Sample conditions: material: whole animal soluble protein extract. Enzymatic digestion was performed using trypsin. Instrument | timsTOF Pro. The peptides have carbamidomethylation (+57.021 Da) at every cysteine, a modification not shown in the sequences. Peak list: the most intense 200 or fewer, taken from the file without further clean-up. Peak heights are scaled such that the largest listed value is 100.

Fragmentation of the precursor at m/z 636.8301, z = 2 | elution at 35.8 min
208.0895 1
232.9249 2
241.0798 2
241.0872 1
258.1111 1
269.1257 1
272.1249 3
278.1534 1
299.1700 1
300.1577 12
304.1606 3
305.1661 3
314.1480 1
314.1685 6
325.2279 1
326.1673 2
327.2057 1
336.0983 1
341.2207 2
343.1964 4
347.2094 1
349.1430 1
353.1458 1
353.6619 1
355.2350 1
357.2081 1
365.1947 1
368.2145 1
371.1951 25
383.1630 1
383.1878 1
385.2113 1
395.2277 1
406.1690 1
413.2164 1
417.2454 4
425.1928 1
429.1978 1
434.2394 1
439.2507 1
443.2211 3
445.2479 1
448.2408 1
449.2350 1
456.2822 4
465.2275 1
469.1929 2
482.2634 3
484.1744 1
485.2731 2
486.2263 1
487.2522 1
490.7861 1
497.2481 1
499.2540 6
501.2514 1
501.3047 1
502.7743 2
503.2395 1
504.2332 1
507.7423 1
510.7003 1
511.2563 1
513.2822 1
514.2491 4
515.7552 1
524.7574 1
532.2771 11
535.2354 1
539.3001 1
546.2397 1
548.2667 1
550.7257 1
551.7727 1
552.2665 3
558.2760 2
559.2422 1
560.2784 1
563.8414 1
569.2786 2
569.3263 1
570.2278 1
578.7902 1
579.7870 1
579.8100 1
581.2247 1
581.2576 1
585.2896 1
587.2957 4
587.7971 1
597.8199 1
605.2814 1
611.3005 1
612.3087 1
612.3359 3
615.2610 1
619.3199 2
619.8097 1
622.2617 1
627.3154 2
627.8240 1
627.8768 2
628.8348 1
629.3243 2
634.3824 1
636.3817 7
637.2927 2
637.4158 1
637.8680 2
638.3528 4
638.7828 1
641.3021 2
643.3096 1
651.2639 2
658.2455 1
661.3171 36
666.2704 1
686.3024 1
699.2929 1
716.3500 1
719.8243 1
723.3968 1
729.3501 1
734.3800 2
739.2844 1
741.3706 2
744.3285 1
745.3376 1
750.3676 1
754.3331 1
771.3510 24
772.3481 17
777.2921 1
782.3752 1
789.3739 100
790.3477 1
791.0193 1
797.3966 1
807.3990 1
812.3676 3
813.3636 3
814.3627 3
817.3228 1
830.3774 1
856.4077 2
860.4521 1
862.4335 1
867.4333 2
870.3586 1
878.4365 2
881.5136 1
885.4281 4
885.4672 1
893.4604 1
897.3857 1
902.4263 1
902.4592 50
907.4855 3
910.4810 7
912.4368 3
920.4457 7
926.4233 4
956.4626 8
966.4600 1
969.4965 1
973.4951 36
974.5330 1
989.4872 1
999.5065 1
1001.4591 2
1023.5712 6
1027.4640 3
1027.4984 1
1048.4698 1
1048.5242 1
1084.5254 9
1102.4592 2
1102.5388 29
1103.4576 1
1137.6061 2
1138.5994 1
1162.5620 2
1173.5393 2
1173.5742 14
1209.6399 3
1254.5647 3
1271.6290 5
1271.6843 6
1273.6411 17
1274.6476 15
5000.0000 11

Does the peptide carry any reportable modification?
No, nothing to report.

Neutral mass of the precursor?
1271.646 Da, the result of (m/z minus 1.00728) times 2.

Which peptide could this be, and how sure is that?
VAEAIQEDIER, secure, 99%

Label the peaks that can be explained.
789.3739 (y6) | 902.4592 (y7) | 973.4951 (y8) | 661.3171 (y5) | 1102.5388 (y9) | 371.1951 (b4) | 1173.5742 (y10) | 300.1577 (b3) | 532.2771 (y4) | 1084.5254 (y9-H2O) | 956.4626 (y8-NH3) | 314.1685 (internal-EAI) | 417.2454 (y3) | 343.1964 (a4) | 885.4281 (y7-NH3) | 587.2957 (y10++) | 443.2211 (y7-NH3++) | 272.1249 (internal-AEA) | 304.1606 (y2) | 612.3359 (b6) | 741.3706 (b7) | 856.4077 (b8) | 643.3096 (y5-H2O) | 385.2113 (internal-AEAI) | 551.7727 (y9++) | 258.1111 (internal-QE) | 587.7971 (y10++ isotope) | 969.4965 (b9) | 487.2522 (y8++)

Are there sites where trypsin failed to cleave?
None.

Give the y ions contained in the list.
y2, y3, y4, y5, y6, y7, y8, y9 and y10.

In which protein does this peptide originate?
EF-hand domain-containing protein (XAT740_LOCUS15581, A0A814K797, Adineta ricciae), residues 243 to 253; the same sequence is also encoded elsewhere (other genes: 2).

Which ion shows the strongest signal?
The peak at m/z 789.3739 is y6: the last 6 residues (QEDIER), charge 1+.